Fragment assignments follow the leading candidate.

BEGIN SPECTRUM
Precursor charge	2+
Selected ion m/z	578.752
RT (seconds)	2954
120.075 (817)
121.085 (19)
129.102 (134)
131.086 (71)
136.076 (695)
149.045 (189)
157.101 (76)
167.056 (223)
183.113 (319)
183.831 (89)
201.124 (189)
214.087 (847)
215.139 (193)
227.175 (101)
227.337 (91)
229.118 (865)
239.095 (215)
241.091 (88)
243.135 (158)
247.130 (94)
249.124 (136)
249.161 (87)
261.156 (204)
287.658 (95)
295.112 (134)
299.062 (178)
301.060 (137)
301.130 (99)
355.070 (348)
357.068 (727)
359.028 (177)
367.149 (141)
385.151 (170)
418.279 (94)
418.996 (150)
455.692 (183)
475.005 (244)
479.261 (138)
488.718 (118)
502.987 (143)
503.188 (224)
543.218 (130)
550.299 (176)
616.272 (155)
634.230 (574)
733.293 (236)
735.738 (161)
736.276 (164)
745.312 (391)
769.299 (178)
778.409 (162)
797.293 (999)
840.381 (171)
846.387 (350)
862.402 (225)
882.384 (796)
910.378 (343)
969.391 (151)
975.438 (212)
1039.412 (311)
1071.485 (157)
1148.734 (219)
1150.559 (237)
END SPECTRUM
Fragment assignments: 136.08 Y immonium, 229.12 y2-H2O, 247.13 y2, 295.11 b2, 455.69 b7++, 503.19 internal-SDHY, 634.23 b5, 733.29 b6-CH4SO, 769.30 a6, 797.29 b6, 862.40 y7, 882.38 a7, 910.38 b7, 1039.41 b8
Leading candidate: FM(+15.99)SDHYLEV
Conf.: high
Mods: oxidation on M2; Formula: C52H73N11O17S; Monoisotopic mass: 1155.4907 Da; Matched intensity: 37%; Cleavages seen: 5 of 8; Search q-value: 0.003; Source protein: Kelch repeat and BTB domain-containing protein 11 (KBTBD11, O94819); Organism: Homo sapiens; Observed mass: 1155.489 Da; Residues whose order the peaks leave open: F1-M2, S3-H5

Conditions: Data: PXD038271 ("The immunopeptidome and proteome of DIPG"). Origin (species): Homo sapiens. Experimental condition: strain: SU-DIPG43; material: cultured cells; health: diffuse intrinsic pontine glioma; medium: tumor stem medium; extract: HLA-A2 peptide pull-down (BB7.2); method: Q Exactive Plus, nanoLC-MS/MS DDA. Keep in mind that nobody digested this sample with a protease before measuring it.